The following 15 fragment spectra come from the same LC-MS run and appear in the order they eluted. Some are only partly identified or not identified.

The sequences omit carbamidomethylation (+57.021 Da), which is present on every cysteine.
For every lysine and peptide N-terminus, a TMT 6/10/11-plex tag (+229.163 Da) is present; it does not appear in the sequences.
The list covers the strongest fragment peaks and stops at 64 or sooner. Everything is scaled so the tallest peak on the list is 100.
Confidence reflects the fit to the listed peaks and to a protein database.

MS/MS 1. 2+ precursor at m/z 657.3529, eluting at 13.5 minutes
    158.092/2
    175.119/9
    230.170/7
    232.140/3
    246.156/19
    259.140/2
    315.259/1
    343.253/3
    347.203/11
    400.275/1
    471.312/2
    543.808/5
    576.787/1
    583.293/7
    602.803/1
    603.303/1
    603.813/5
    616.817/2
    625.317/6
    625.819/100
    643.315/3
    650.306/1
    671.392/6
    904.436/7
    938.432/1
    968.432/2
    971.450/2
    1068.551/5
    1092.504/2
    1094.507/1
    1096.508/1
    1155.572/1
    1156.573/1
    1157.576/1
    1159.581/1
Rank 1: IQAEPQGDAR
Probability: 0.99
Also possible: none close
Elemental formula: C52[13C]4H93N16[15N]O19 | Calculated monoisotopic mass: 1312.6938 Da | Mass error: -2.0 ppm | Explained intensity: 26% | Protein match: Tetratricopeptide repeat protein (DQK91_03965, A0A6P1ZN43) | Cleavage: one end was not made by the enzyme
Assigned peaks:
y1: 175.119
y2: 246.156
y6: 643.315
y9: 971.450
b1: 343.253
b2: 471.312
b4: 671.392
b8: 1068.551
y1-NH3: 158.092
a1: 315.259
cleaved tag: 230.170

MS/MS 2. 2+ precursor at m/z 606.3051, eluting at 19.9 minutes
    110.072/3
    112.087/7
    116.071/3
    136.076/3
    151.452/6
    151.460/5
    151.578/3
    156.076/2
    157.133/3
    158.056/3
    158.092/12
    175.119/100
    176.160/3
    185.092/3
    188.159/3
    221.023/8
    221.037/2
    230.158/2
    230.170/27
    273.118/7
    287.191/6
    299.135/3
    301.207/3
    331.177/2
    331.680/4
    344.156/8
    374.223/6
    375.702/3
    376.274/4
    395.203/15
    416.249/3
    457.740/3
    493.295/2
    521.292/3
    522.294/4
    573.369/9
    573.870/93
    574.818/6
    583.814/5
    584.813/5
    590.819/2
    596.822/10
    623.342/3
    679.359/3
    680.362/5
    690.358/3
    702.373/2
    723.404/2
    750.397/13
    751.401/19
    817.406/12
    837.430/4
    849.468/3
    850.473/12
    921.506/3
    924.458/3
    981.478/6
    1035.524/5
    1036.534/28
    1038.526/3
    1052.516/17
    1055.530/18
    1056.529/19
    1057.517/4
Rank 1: WSAQN[+0.9840]GYR
Probability: 0.95
Also possible: none close
Elemental formula: C51[13C]4H79N14[15N]O16 | Calculated monoisotopic mass: 1210.5934 Da | Mass error: +1.9 ppm | Explained intensity: 31%
Assigned peaks:
y1: 175.119
y3: 395.203
b1: 416.249
b4: 702.373
b5: 817.406
y1-NH3: 158.092
immonium R-NH3: 112.087
immonium Y: 136.076
cleaved tag: 230.170

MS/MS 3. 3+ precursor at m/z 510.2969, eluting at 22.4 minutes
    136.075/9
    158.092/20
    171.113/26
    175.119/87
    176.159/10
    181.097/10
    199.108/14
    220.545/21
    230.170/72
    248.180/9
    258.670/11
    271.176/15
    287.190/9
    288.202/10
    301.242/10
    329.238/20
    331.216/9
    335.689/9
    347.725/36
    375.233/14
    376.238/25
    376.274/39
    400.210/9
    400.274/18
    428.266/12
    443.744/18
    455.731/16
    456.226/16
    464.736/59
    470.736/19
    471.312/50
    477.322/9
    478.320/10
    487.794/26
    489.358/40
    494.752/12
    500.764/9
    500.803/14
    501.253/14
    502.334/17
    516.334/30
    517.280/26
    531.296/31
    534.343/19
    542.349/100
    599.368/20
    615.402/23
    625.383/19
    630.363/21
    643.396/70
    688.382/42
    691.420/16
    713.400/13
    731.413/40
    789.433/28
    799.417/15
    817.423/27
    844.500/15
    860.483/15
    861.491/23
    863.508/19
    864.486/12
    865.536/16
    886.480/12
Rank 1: none found

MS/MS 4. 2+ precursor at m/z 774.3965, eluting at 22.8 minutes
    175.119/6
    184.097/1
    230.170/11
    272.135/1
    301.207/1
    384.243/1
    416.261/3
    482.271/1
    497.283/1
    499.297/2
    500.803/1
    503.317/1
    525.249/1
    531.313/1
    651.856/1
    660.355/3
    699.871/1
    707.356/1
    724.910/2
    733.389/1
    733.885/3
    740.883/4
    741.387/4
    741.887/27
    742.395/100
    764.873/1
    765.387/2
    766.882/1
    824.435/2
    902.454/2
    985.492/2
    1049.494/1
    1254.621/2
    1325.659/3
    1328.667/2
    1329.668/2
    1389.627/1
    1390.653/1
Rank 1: PGFEGGQM[+15.9949]PLNR
Probability: 0.90
Also possible: none close
Elemental formula: C64[13C]4H107N18[15N]O20S | Calculated monoisotopic mass: 1546.7765 Da | Mass error: +1.3 ppm | Explained intensity: 67% | Protein match: Large ribosomal subunit protein uL15 (rplO, A0A6P1ZGD1)
Assigned peaks:
y1: 175.119
y4: 499.297
b2: 384.243
b3: 531.313
b4: 660.355
b7: 902.454
b8: 1049.494
y2-NH3: 272.135
y4-NH3: 482.271
y8-CH4SO: 824.435
b8-CH4SO: 985.492
a3: 503.317
precursor-CH4SO++: 742.395
precursor-H2O++: 765.387
cleaved tag: 230.170

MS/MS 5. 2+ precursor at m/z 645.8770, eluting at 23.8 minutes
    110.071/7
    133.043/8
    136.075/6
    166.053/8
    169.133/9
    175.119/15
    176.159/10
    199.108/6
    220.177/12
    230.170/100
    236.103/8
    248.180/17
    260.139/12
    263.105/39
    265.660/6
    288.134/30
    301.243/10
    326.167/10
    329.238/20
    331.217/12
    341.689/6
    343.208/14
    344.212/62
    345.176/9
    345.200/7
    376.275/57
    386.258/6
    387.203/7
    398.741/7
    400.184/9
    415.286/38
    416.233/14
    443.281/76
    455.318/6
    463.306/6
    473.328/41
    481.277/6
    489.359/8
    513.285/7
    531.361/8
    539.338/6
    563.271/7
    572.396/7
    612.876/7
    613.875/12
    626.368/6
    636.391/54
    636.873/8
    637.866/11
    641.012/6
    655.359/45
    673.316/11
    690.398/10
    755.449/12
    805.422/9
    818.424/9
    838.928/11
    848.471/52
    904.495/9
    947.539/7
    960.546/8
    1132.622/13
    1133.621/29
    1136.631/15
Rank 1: NVPDYPK
Probability: 0.95
Also possible: none close
Elemental formula: C54[13C]8H97N11[15N]2O16 | Calculated monoisotopic mass: 1289.7385 Da | Mass error: +0.7 ppm | Explained intensity: 51% | Cleavage: one end was not made by the enzyme
Assigned peaks:
y1: 376.275
y2: 473.328
y3: 636.391
y5: 848.471
y6: 947.539
b1: 344.212
b2: 443.281
b4: 655.359
b5: 818.424
y2-H2O: 455.318
a2: 415.286
precursor-H2O++: 636.873
immonium Y: 136.075
cleaved tag: 230.170

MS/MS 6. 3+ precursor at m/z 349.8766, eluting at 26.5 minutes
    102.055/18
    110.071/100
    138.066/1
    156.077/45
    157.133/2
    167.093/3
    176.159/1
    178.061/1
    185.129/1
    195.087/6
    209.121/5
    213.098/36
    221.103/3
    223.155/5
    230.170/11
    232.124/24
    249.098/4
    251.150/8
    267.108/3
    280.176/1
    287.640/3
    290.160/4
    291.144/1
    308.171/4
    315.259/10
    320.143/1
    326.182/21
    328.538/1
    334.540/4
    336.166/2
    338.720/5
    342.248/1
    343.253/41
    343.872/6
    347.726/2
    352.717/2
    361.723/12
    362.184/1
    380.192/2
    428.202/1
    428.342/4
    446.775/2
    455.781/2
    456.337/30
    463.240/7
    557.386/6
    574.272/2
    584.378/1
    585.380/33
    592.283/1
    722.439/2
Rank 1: LLEHLGH
Probability: 0.99
Also possible: none close
Elemental formula: C45[13C]4H79N12[15N]O12 | Calculated monoisotopic mass: 1046.6076 Da | Mass error: +0.4 ppm | Explained intensity: 91% | Protein match: Protein RecA (recA, A0ABX6NL52) | Cleavage: one end was not made by the enzyme
Assigned peaks:
y1: 156.077
y2: 213.098
y3: 326.182
y4: 463.240
y4++: 232.124
y5: 592.283
b1: 343.253
b2: 456.337
b3: 585.380
b4: 722.439
b4++: 361.723
b6++: 446.775
y1-H2O: 138.066
y2-H2O: 195.087
y3-H2O: 308.171
y5-H2O: 574.272
y5-H2O++: 287.640
b4-H2O++: 352.717
a1: 315.259
a2: 428.342
a3: 557.386
precursor-H2O+++: 343.872
internal-HL-CO: 223.155
internal-EH-H2O: 249.098
internal-HL: 251.150
internal-EH: 267.108
internal-LEH-H2O: 362.184
internal-LEH: 380.192
immonium E: 102.055
immonium H: 110.071
cleaved tag: 230.170

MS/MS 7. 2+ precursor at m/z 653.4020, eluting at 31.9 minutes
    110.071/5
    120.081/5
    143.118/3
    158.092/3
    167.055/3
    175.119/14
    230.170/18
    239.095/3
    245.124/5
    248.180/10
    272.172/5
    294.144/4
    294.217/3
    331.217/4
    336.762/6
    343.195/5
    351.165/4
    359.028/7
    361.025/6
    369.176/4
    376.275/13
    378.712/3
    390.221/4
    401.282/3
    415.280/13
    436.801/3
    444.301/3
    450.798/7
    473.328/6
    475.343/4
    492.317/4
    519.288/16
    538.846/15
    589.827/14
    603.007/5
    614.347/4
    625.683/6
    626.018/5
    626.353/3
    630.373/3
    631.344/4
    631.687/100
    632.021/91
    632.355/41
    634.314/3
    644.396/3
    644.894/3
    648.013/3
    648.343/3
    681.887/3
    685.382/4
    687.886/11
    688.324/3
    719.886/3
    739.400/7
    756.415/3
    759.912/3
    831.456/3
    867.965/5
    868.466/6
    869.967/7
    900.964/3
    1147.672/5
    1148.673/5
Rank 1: TICNIVK
Probability: 0.40
Also possible: none close
Assigned peaks:
y1: 376.275
y2: 475.343
b1: 331.217
b2: 444.301
b5: 831.456
precursor-H2O++: 644.396
cleaved tag: 230.170
precursor-H2O++ iso1: 644.894

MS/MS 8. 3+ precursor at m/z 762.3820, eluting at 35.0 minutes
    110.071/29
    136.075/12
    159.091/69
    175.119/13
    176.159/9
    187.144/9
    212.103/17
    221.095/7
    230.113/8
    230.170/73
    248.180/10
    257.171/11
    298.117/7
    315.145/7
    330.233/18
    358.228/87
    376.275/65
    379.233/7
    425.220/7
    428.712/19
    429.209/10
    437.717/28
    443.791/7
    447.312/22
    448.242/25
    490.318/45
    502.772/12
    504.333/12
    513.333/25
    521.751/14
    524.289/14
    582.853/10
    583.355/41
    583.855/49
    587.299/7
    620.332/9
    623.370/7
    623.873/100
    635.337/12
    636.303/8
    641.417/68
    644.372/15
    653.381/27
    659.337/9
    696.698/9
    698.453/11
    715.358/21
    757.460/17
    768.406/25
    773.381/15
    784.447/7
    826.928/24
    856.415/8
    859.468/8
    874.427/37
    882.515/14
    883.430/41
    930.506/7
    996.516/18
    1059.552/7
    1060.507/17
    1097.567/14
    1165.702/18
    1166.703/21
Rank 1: AM[+15.9949]PNNTWQTLDDYNK
Probability: 0.99
Also possible: none close
Elemental formula: C94[13C]8H155N23[15N]2O32S | Calculated monoisotopic mass: 2284.1200 Da | Mass error: +1.8 ppm | Explained intensity: 36% | Protein match: Formate dehydrogenase-N subunit alpha (fdnG, A0ABX6NIA5) | Cleavage: one end was not made by the enzyme
Assigned peaks:
y1: 376.275
y2: 490.318
y3: 653.381
y4: 768.406
y5: 883.430
y6: 996.516
y7: 1097.567
b2: 448.242
b4: 659.337
b5: 773.381
b6: 874.427
b7: 1060.507
b6-H2O: 856.415
immonium Y: 136.075
immonium W: 159.091
cleaved tag: 230.170

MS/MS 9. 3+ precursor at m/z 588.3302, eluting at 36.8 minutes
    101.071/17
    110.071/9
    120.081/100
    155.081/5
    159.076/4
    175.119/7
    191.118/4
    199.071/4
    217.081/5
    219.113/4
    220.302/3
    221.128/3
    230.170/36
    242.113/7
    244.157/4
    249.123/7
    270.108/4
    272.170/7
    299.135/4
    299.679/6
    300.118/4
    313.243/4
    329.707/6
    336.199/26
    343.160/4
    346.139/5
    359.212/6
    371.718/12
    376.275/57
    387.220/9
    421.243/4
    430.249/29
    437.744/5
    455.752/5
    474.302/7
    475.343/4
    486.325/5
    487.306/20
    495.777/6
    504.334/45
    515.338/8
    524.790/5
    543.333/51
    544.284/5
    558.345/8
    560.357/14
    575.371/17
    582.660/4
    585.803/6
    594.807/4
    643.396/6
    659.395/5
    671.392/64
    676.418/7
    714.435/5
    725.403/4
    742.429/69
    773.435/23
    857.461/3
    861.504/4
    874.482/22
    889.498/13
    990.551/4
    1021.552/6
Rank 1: EALQAFTD[-18.0106]TAQK
Probability: 0.85
Also possible: none close
Elemental formula: C73[13C]8H129N17[15N]2O24 | Calculated monoisotopic mass: 1761.9667 Da | Mass error: +1.2 ppm | Explained intensity: 81% | Protein match: Argininosuccinate synthase (argG, A0A6P1ZFM9)
Assigned peaks:
y1: 376.275
y2: 504.334
y3: 575.371
y4: 676.418
y5: 773.435
y5++: 387.220
y6: 874.482
y6++: 437.744
y7: 1021.552
b1: 359.212
b2: 430.249
b3: 543.333
b4: 671.392
b5: 742.429
b6: 889.498
b7: 990.551
y2-H2O: 486.325
y2-NH3: 487.306
y2-NH3++: 244.157
y3-NH3: 558.345
y4-NH3: 659.395
y4-H2O++: 329.707
y6-NH3: 857.461
b5-NH3: 725.403
a3: 515.338
a4: 643.396
a5: 714.435
a6: 861.504
internal-AF-CO: 191.118
internal-TD[-18.0106]: 199.071
internal-AF: 219.113
internal-FT-CO: 221.128
internal-FT: 249.123
internal-D[-18.0106]TA: 270.108
internal-TD[-18.0106]T: 300.118
internal-FTD[-18.0106]: 346.139
immonium Q: 101.071
immonium F: 120.081
cleaved tag: 230.170

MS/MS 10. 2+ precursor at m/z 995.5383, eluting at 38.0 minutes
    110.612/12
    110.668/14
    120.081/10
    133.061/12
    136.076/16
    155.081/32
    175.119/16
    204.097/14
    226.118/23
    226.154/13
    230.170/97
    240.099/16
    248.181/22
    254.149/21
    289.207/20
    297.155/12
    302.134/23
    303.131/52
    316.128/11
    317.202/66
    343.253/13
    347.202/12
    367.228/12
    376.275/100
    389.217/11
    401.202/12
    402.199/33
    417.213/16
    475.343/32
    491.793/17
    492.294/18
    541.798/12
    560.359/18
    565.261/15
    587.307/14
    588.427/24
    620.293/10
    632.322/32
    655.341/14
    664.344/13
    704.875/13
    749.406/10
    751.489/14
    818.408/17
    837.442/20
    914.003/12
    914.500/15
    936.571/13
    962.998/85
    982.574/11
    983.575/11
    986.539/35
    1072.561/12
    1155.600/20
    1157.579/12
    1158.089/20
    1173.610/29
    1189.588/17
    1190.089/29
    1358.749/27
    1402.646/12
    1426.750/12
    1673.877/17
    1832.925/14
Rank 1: SPW[+31.9898]GTTYNAYLVK
Probability: 0.90
Also possible: none close
Elemental formula: C87[13C]8H142N18[15N]2O26 | Calculated monoisotopic mass: 1989.0613 Da | Mass error: +0.4 ppm | Explained intensity: 37% | Protein match: FprA family A-type flavoprotein (DQK91_13865, A0A6P1ZEH7)
Assigned peaks:
y1: 376.275
y2: 475.343
y3: 588.427
y4: 751.489
y6: 936.571
y10: 1358.749
y12: 1673.877
y12++: 837.442
b1: 317.202
b3: 632.322
b10: 1402.646
a1: 289.207
precursor-H2O++: 986.539
immonium Y: 136.076
cleaved tag: 230.170

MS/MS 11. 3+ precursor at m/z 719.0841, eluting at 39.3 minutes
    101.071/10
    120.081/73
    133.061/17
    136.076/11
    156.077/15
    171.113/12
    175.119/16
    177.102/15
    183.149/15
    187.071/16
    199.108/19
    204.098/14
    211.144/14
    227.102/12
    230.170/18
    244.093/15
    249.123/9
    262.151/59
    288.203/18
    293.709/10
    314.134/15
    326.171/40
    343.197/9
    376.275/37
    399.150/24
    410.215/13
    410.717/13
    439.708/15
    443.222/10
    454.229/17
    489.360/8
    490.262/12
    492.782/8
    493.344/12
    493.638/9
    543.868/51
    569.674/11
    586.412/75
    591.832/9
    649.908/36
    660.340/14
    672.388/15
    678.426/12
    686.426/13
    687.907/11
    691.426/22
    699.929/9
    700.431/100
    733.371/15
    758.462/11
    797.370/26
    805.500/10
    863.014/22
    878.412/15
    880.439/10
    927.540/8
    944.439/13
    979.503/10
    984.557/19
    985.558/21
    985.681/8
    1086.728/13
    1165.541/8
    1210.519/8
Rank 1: KVVTVTPDTPLDQVAN
Probability: 0.99
Also possible: none close
Elemental formula: C90[13C]8H165N21[15N]2O30 | Calculated monoisotopic mass: 2154.2302 Da | Mass error: +0.1 ppm | Explained intensity: 34% | Protein match: CBS domain-containing protein (DQK91_06750, A0A6P1ZIB9) | Cleavage: one end was not made by the enzyme
Assigned peaks:
y1: 133.061
y2: 204.098
b5: 985.681
b5++: 493.344
b6: 1086.728
b6++: 543.868
b8++: 649.908
b9++: 700.431
b11++: 805.500
b12++: 863.014
y2-NH3: 187.071
b9-H2O++: 691.426
internal-TPD: 314.134
internal-PLD: 326.171
internal-PLDQ: 454.229
immonium Q: 101.071
cleaved tag: 230.170

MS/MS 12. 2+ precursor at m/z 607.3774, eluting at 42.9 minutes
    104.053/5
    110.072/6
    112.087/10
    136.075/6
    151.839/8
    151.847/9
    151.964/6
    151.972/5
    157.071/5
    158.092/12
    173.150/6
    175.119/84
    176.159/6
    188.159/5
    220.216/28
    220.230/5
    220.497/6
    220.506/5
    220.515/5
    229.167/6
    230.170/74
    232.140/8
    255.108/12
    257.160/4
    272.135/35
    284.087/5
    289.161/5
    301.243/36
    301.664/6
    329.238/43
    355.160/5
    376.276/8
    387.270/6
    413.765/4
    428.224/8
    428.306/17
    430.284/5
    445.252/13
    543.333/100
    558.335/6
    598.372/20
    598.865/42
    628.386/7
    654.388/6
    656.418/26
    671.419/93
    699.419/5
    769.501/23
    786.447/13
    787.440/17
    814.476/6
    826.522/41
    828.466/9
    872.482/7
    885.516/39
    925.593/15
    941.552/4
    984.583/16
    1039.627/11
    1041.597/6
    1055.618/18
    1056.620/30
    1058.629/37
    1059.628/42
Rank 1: VVDLLGVNR
Probability: 0.99
Also possible: none close
Elemental formula: C51[13C]4H97N14[15N]O15 | Calculated monoisotopic mass: 1212.7393 Da | Mass error: +0.8 ppm | Explained intensity: 66% | Protein match: Deoxyguanosinetriphosphate triphosphohydrolase (E8L03_12505, A0ABX6NGE6)
Assigned peaks:
y1: 175.119
y2: 289.161
y4: 445.252
y5: 558.335
y6: 671.419
y7: 786.447
y8: 885.516
b1: 329.238
b2: 428.306
b3: 543.333
b4: 656.418
b5: 769.501
b6: 826.522
b7: 925.593
b8: 1039.627
y1-NH3: 158.092
y2-NH3: 272.135
y4-NH3: 428.224
y6-NH3: 654.388
a1: 301.243
precursor-H2O++: 598.372
precursor-NH3++: 598.865
immonium R-NH3: 112.087
cleaved tag: 230.170

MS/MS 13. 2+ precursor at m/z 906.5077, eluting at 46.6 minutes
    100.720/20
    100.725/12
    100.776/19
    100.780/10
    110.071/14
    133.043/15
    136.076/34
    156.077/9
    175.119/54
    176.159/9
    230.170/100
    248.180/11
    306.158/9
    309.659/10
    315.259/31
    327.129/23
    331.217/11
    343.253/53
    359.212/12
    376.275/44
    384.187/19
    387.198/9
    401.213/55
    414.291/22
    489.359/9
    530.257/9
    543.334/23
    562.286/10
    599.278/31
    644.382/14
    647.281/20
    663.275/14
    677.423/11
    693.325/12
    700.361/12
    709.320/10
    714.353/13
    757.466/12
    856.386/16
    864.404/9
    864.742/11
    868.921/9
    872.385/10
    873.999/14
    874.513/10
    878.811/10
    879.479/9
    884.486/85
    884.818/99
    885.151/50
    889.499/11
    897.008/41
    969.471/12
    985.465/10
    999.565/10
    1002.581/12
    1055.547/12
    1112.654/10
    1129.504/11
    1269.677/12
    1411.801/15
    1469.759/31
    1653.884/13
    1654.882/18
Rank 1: IAETLNQLGIEPER
Probability: 0.99
Also possible: none close
Elemental formula: C76[13C]4H135N20[15N]O26 | Calculated monoisotopic mass: 1810.9992 Da | Mass error: +0.9 ppm | Explained intensity: 36% | Cleavage: one end was not made by the enzyme
Assigned peaks:
y1: 175.119
y3: 401.213
y4: 530.257
y6: 700.361
y9: 1055.547
y11: 1269.677
y13: 1469.759
b1: 343.253
b2: 414.291
b3: 543.334
b4: 644.382
b5: 757.466
b7: 999.565
b8: 1112.654
b11: 1411.801
y3-NH3: 384.187
a1: 315.259
cleaved tag: 230.170

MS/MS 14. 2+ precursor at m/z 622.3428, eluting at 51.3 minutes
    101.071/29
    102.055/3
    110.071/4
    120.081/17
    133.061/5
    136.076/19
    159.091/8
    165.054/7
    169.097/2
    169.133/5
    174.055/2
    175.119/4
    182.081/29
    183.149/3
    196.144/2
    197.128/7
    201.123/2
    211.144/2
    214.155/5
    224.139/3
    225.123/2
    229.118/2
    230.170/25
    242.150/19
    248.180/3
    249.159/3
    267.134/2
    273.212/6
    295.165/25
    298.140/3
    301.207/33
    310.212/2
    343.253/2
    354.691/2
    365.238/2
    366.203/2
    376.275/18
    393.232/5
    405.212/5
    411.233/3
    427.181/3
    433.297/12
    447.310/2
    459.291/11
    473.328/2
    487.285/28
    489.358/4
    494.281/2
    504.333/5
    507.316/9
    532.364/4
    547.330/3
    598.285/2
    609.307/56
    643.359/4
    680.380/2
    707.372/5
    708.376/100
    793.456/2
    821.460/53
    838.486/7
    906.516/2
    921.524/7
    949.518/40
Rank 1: YTDVLQLY
Probability: 0.99
Also possible: none close
Elemental formula: C56[13C]4H91N10[15N]O17 | Calculated monoisotopic mass: 1242.6699 Da | Mass error: +0.9 ppm | Explained intensity: 62% | Protein match: C4-dicarboxylate ABC transporter (DQK91_02275, A0A6P1ZQB6) | Cleavage: one end was not made by the enzyme
Assigned peaks:
y1: 182.081
y2: 295.165
b1: 393.232
b2: 494.281
b3: 609.307
b4: 708.376
b5: 821.460
b6: 949.518
y3-H2O: 405.212
a1: 365.238
a4: 680.380
a6: 921.524
internal-LQ-CO: 214.155
internal-LQ: 242.150
immonium Q: 101.071
immonium Y: 136.076
cleaved tag: 230.170

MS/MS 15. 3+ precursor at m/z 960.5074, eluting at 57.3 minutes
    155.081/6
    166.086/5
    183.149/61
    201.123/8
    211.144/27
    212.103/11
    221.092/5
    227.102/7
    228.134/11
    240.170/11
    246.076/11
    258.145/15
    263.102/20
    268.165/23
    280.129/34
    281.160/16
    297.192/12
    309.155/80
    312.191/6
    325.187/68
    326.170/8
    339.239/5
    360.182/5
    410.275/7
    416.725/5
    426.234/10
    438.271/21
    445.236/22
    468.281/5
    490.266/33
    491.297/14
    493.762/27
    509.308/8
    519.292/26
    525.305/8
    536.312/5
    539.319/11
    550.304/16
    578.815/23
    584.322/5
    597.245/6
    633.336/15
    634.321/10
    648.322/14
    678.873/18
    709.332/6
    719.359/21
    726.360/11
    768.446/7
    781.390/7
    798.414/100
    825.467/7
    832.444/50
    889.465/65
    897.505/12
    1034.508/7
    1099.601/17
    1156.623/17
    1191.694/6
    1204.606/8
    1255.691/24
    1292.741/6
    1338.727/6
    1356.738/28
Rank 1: GVM[+15.9949]DALGPLGVTPINIAGCPPNPINF
Probability: 0.90
Also possible: none close
Elemental formula: C126[13C]4H208N31[15N]O37S2 | Calculated monoisotopic mass: 2878.4924 Da | Mass error: +2.8 ppm | Explained intensity: 64% | Protein match: cytochrome-c3 hydrogenase (DQK91_07030, A0A6P1ZIM3) | Cleavage: one end was not made by the enzyme
Assigned peaks:
y1: 166.086
y2: 280.129
y4: 490.266
y7: 798.414
b4: 648.322
b5: 719.359
b6: 832.444
b7: 889.465
b9: 1099.601
b10: 1156.623
b11: 1255.691
b12: 1356.738
y2-NH3: 263.102
y7-NH3: 781.390
b4-CH4SO: 584.322
b6-CH4SO: 768.446
b7-CH4SO: 825.467
b11-CH4SO: 1191.694
b12-CH4SO: 1292.741
b12-H2O: 1338.727
internal-GVT: 258.145
internal-LGP: 268.165
internal-PPN: 309.155
internal-TPI: 312.191
internal-PIN: 325.187
internal-TPIN: 426.234
internal-PINI: 438.271
internal-PLGVT: 468.281
internal-PINIA: 509.308
internal-PPNPI: 519.292
internal-PPNPIN: 633.336

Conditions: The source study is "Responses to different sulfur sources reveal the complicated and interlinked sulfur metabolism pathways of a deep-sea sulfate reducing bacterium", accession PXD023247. Material from Oceanidesulfovibrio marinus was analysed. Conditions of this sample: run type: fraction series; strain: CS1; material: cells. For digestion, trypsin was used. Run on Q Exactive Plus, fragmented with HCD.